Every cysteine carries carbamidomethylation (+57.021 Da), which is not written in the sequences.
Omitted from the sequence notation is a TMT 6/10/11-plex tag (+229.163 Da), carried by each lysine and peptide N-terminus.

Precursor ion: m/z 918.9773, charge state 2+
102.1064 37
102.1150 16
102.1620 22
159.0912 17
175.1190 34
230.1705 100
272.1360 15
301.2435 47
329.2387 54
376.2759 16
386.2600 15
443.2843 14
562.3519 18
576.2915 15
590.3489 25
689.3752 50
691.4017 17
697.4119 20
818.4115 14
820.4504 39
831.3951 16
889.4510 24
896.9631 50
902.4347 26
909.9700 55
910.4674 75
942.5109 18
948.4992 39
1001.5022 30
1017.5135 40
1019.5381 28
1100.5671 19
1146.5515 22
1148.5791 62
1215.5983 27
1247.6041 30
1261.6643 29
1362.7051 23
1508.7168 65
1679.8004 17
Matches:
- VGGFTEQAELTWNR, probability 99%
Modifications: only the fixed ones
Monoisotopic mass: 1835.9369 Da
Error: +1.7 ppm
Explained intensity: 76%
Backbone bonds with an ion: 12 of 13
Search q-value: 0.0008
Measured neutral mass: 1835.940 Da
Assignments:
175.12 y1
576.29 y4
689.38 y5
818.41 y6
889.45 y7
1017.51 y8
1146.55 y9
1247.60 y10
1508.72 y13
329.24 b1
386.26 b2
443.28 b3
590.35 b4
691.40 b5
820.45 b6
948.50 b7
1019.54 b8
1148.58 b9
1261.66 b10
1362.71 b11
272.14 y2-NH3
301.24 a1
562.35 a4
909.97 precursor-H2O++
910.47 precursor-NH3++
159.09 Imm-W
230.17 cleaved tag

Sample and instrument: This one is from Chlamydomonas reinhardtii. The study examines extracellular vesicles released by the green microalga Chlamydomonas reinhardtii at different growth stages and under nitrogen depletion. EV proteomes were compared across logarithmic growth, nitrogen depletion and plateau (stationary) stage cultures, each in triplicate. Experimental condition: material: extracellular vesicles from culture medium. Digestion: trypsin. The spectra come from Orbitrap Fusion, and fragmentation was by HCD.